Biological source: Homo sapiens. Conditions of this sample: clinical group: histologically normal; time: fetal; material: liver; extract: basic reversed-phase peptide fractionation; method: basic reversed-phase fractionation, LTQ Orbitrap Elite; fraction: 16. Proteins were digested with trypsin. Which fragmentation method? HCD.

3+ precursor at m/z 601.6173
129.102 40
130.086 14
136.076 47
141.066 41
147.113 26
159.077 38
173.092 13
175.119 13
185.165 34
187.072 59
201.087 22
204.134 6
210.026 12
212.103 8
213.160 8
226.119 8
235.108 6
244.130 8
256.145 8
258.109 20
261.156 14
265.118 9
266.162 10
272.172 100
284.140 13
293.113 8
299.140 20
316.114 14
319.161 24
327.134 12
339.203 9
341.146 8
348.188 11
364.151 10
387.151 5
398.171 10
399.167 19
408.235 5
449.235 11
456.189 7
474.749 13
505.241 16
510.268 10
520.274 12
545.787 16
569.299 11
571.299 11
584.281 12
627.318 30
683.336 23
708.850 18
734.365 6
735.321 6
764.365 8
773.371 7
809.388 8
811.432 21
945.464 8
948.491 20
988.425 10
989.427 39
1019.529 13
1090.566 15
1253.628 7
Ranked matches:
1. ADAEYYAAHKYATSNK - 99%
Monoisotopic mass: 1801.8271 Da
Matched intensity: 59%
Protein's organism: Homo sapiens
Precursor neutral mass: 1801.830 Da
Order not shown by the fragments: A1-D2
Fragment ions:
- y1-H2O, 129.10
- y1-NH3, 130.09
- imm(Y), 136.08
- y1, 147.11
- a2, 159.08
- int(AT), 173.09
- b2, 187.07
- int(AE), 201.09
- int(YA), 235.11
- y2-NH3, 244.13
- b3, 258.11
- y2, 261.16
- int(EY-CO), 265.12
- int(HK), 266.16
- int(EY), 293.11
- int(YY-CO), 299.14
- int(DAE), 316.11
- int(YY), 327.13
- y3, 348.19
- int(AEY), 364.15
- b4, 387.15
- int(YYA), 398.17
- int(AAHK), 408.24
- y4, 449.24
- y8(2+), 474.75
- y9(2+), 510.27
- y5, 520.27
- y10(2+), 545.79
- y11(2+), 627.32
- y6, 683.34
- y12(2+), 708.85
- y13-H2O(2+), 764.37
- y13(2+), 773.37
- y7, 811.43
- y8, 948.49
- y9, 1019.53
- y10, 1090.57
- y11, 1253.63